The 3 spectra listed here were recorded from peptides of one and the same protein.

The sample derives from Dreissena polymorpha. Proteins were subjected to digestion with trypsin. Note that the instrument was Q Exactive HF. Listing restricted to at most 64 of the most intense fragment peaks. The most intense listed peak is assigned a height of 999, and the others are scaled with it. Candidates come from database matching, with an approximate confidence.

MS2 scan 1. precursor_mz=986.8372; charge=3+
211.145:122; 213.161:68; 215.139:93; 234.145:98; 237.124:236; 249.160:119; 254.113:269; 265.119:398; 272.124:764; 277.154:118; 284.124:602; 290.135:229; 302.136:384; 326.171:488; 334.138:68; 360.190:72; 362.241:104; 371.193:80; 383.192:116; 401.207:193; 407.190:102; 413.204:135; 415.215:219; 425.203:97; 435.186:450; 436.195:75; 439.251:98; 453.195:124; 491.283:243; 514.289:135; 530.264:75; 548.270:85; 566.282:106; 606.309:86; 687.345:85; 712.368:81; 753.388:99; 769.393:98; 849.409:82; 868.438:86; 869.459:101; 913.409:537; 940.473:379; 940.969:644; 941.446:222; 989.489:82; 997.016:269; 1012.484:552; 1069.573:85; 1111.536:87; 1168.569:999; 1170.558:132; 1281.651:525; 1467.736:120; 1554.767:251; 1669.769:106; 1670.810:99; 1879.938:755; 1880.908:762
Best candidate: TSTYIVDSVLPLDSWLGVVC[+57.0215]FDEKSK 0.90
Fragment matches:
  234.15 y2
  362.24 y3
  491.28 y4
  606.31 y5
  753.39 y6
  913.41 y7
  1012.48 y8
  1111.54 y9
  1168.57 y10
  1281.65 y11
  1467.74 y12
  1554.77 y13
  1669.77 y14
  1879.94 y16
  940.47 y16++
  997.02 y17++
  290.14 b3
  453.20 b4
  566.28 b5
  272.12 b3-H2O
  435.19 b4-H2O
  548.27 b5-H2O
  849.41 b8-H2O
  425.20 a4
  211.15 int. LP
  213.16 int. IV
  237.12 int. TY-CO
  249.16 int. YI-CO
  265.12 int. TY
  277.15 int. YI
  284.12 int. VDS-H2O
  302.14 int. VDS
  326.17 int. PLD
  413.20 int. PLDS
  712.37 int. PLDSWL
  940.97 y16++ isotope

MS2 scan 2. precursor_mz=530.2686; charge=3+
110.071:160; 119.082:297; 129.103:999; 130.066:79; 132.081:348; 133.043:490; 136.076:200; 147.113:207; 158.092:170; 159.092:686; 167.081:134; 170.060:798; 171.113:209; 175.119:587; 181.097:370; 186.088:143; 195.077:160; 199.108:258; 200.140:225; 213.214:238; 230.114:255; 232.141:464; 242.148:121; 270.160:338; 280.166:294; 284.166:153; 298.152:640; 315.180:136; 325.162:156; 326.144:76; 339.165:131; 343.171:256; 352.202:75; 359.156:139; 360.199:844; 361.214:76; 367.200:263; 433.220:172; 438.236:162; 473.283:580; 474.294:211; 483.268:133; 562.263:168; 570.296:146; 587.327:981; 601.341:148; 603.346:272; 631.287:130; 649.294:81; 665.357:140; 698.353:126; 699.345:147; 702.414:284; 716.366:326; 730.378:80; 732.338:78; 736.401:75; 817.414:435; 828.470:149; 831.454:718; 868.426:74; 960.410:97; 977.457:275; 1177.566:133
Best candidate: WKPTVC[+57.0215]TENIQGR 0.99
Fragment matches:
  175.12 y1
  232.14 y2
  360.20 y3
  473.28 y4
  587.33 y5
  716.37 y6
  817.41 y7
  977.46 y8
  1177.57 y10
  315.18 b2
  158.09 b2++
  343.17 y3-NH3
  570.30 y5-NH3
  698.35 y6-H2O
  699.35 y6-NH3
  960.41 y8-NH3
  298.15 b2-NH3
  171.11 int. PT-CO
  181.10 int. PT-H2O
  186.09 int. QG
  199.11 int. PT
  242.15 int. IQ
  133.04 immonium C(cam)
  159.09 immonium W
Probable second peptide in the scan: RFEESTTANLAGYK [z=3] - y1 147.11, y3 367.20, b3 433.22, y4 438.24, b4 562.26, b5 649.29, y7 736.40

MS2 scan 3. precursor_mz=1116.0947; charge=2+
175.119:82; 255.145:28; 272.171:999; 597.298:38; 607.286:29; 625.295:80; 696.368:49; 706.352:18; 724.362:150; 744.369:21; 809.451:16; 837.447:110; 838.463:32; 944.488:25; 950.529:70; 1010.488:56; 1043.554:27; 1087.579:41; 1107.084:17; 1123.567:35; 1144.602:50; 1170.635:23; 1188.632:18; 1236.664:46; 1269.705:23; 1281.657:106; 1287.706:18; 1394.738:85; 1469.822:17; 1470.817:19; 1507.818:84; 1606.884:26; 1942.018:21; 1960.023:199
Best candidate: LASESHVIIHTVSISQAADPR 0.99
Fragment matches:
  175.12 y1
  272.17 y2
  744.37 y7
  944.49 y9
  1043.55 y10
  1144.60 y11
  1281.66 y12
  1394.74 y13
  1507.82 y14
  1606.88 y15
  625.30 b6
  724.36 b7
  837.45 b8
  950.53 b9
  1087.58 b10
  1188.63 b11
  1287.71 b12
  1960.02 b19
  255.15 y2-NH3
  607.29 b6-H2O
  706.35 b7-H2O
  1170.64 b11-H2O
  1269.71 b12-H2O
  1469.82 b14-H2O
  1942.02 b19-H2O
  597.30 a6
  696.37 a7
  809.45 a8
  1107.08 parent-H2O++
  1470.82 b14-H2O isotope

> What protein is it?
VWFA domain-containing protein (DPMN_143807, A0A9D4JKC9).

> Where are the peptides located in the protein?
WKPTVCTENIQGR (173-185), TSTYIVDSVLPLDSWLGVVCFDEKSK (328-353), LASESHVIIHTVSISQAADPR (427-447).

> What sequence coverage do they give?
Sequence coverage is 7% (60 of 908 residues).